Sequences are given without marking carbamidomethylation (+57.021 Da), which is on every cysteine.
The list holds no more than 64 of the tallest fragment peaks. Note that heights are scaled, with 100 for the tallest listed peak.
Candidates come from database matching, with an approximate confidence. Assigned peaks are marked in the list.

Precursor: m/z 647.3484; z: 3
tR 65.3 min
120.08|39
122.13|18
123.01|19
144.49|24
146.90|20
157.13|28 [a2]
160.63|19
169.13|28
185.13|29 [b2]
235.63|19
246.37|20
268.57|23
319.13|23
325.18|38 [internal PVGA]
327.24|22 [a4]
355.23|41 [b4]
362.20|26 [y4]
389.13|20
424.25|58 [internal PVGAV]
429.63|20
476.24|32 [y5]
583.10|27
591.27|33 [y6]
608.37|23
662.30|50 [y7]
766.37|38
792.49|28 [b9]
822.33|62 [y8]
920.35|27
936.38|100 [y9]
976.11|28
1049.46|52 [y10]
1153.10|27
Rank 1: IALGLPVGAVINCADNTGGK
Chance of being right: 99%
Formula: C83H142N24O27S
Error: +1.9 ppm
Matched intensity: 56%
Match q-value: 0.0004
Protein match: Large ribosomal subunit protein uL14 (LOC116295442, A0A6P8HUQ6)
Position in protein: 16-35
Precursor neutral mass: 1939.023 Da
Residues whose order the peaks leave open: I1-A2, L3-G4, L5-A9, T17-K20

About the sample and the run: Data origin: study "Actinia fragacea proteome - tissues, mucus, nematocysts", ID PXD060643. The sample under study is from Actinia fragacea. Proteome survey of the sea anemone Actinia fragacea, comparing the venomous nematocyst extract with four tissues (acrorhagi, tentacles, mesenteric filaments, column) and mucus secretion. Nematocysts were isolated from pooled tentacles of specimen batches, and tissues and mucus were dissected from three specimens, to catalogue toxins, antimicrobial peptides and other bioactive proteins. Recorded for this sample: extract: SDT buffer protein extract, trypsin digest. The digest was prepared with trypsin. The data come from Q Exactive HF.